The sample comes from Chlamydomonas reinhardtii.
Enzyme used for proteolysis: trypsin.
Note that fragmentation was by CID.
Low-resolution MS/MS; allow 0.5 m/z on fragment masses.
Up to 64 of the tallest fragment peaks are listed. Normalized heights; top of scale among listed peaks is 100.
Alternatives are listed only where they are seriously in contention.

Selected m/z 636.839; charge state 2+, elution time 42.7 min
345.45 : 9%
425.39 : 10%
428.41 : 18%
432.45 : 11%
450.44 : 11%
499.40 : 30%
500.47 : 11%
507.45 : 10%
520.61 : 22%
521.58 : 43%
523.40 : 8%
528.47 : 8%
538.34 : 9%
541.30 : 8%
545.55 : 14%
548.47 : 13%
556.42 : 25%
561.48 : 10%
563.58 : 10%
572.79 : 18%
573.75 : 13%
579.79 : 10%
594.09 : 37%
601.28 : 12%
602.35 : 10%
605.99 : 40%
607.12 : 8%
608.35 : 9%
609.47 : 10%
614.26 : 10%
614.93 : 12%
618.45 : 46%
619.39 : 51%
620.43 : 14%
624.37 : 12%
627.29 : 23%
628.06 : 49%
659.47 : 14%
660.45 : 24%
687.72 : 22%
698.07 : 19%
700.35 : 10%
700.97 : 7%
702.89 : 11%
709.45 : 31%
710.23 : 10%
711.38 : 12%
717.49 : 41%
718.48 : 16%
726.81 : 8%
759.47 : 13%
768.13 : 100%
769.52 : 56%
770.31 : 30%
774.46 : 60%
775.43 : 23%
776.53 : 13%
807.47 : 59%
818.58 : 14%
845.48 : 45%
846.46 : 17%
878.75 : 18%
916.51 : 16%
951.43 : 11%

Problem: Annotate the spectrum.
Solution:
450.44 → y_3
563.58 → y_4
717.49 → y_6
774.46 → y_7
845.48 → y_8
916.51 → y_9
428.41 → b_5
499.40 → b_6
556.42 → b_7
538.34 → b_7-H2O
628.06 → prec-H2O++
500.47 → b_6 M+1
718.48 → y_6 M+1
775.43 → y_7 M+1
846.46 → y_8 M+1

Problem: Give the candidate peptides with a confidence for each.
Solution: GADLAAGPGLQFR [99%]